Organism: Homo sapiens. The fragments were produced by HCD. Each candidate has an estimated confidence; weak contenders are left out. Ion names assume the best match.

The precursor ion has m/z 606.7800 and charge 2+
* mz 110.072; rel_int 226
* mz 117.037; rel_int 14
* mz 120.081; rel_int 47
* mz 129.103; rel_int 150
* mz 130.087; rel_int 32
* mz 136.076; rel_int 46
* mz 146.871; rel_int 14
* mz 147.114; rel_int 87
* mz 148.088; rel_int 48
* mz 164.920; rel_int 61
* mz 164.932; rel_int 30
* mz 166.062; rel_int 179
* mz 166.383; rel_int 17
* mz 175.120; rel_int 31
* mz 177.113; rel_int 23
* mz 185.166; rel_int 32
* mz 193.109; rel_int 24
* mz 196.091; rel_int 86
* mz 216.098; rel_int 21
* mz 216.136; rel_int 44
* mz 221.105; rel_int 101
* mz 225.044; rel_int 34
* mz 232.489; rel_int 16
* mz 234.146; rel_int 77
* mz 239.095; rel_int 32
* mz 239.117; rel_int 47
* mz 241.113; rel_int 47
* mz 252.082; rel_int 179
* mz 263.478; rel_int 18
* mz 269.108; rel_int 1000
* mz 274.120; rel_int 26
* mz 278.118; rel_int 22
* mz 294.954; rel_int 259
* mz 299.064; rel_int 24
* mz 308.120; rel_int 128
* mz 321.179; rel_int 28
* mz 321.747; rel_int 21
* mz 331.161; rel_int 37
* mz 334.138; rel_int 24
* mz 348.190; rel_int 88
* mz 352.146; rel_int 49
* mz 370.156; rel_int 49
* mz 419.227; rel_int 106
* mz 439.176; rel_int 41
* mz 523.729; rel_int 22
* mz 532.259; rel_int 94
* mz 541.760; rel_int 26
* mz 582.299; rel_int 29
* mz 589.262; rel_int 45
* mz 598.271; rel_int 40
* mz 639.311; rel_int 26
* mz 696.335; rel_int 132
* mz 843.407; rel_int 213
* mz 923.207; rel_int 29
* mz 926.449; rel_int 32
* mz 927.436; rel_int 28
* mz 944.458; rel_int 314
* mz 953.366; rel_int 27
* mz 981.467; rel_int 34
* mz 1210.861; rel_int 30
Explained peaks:
y1: 147.114
y2: 234.146
y3: 348.190
y4: 419.227
y6: 639.311
y7: 696.335
y8: 843.407
y9: 944.458
b2: 269.108
b3: 370.156
y1-18: 129.103
y1-17: 130.087
y2-18: 216.136
y3-17: 331.161
y9-18: 926.449
y10-18^2+: 532.259
b3-18: 352.146
a2: 241.113
p-17^2+: 598.271
HT-18 internal: 221.105
HT internal: 239.117
immonium H: 110.072
immonium F: 120.081
immonium Y: 136.076
Best hit: MHTFGGYANSK
Confidence: secure
Bonds covered: 8 of 10; Organism: Homo sapiens